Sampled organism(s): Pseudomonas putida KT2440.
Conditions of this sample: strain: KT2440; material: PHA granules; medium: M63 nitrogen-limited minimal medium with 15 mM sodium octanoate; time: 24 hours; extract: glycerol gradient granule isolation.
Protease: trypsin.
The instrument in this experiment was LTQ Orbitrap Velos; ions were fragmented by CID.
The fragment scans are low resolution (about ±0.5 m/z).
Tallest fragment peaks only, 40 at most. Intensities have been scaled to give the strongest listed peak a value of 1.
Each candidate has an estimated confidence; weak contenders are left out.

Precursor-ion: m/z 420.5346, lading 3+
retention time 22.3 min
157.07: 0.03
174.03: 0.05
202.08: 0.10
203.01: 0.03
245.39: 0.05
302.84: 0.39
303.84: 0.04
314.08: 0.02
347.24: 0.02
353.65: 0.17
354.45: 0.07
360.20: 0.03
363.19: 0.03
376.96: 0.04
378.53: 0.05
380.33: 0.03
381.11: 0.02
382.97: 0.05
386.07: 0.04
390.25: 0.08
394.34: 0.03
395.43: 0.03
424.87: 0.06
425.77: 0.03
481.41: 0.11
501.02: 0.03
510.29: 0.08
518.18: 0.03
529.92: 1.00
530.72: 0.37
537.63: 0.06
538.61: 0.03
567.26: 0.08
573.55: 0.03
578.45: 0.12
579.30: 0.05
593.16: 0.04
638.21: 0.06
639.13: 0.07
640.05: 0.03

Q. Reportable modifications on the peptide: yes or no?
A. No reportable modification.

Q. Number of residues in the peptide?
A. The peptide is 11 residues long.

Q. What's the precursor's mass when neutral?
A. Multiplying (m/z − 1.00728) by 3 gives a neutral mass of 1258.582 Da.

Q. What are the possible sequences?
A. NSPIEDDRGTR (0.99)

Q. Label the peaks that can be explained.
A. y5^2 (302.84), y6^2 (360.20), y7^2 (424.87), y8^2 (481.41), y9^2 (529.92), y9^3 (353.65), b2 (202.08)

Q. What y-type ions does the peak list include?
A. y5, y6, y7, y8 and y9.

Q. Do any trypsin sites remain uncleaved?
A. 1: after R8.

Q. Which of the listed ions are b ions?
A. b2.

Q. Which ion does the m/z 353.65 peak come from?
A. m/z 353.65 is y9^3: the last 9 residues (PIEDDRGTR), charge 3+.